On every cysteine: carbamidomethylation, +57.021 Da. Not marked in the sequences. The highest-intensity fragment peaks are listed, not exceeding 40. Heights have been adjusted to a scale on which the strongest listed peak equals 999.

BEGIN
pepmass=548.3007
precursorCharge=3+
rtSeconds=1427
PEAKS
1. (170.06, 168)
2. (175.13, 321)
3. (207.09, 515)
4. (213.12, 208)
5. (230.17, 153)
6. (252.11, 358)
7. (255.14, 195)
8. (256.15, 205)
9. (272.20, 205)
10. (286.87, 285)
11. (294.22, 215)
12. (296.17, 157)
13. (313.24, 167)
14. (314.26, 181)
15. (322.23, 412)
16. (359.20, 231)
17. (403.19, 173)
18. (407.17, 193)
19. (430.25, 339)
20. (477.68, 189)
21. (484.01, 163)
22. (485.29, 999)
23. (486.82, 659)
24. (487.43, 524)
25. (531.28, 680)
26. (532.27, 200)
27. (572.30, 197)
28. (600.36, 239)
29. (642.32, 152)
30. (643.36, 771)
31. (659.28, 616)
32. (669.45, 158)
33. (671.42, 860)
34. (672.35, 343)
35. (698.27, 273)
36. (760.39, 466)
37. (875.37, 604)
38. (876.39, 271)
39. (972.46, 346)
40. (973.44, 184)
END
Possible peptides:
1. RKTTLAPN[Deamidated]TQTASPR: 0.98
Chemical formula: C68H119N23O24
Mass error: +0.3 ppm
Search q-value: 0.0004
Residues whose order the peaks leave open: R1-L5
Identified fragments: y1 175.13, y2 272.20, y3 359.20, y4 430.25, y5 531.28, y6 659.28, y7 760.39, y8 875.37, y9 972.46, y9++ 486.82, b5 600.36, b6 671.42, y2-NH3 255.14, y6-NH3 642.32, y9-H2O++ 477.68, b9-H2O++ 484.01, y5 isotope 532.27, b6 isotope 672.35, y8 isotope 876.39, y9 isotope 973.44

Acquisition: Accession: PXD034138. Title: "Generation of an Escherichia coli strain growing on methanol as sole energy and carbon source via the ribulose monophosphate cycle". Sample species: Escherichia coli. Sample conditions: material: cells. Proteolytic enzyme: trypsin. Acquired on Orbitrap Fusion Lumos. Fragment masses are of low resolution, good to about 0.5 m/z.